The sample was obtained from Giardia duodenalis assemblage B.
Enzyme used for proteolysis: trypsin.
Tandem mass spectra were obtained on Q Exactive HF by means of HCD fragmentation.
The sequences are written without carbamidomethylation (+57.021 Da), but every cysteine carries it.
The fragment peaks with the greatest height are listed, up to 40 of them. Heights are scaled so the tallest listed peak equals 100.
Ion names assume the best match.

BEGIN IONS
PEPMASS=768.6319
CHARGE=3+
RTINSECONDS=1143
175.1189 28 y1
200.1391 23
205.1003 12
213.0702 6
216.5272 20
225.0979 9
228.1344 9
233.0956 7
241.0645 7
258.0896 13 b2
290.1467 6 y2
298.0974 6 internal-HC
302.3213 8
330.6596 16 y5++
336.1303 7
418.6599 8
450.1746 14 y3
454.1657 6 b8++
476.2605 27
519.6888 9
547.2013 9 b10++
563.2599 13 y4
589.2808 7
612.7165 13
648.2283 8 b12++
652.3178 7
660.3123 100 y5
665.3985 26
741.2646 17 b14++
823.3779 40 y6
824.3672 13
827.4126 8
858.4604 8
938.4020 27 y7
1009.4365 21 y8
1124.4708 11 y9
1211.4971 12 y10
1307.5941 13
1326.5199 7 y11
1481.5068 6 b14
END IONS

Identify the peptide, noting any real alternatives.
CPHCHGTGADSDADYPICDR
Probability: 99%
Other possibilities: none found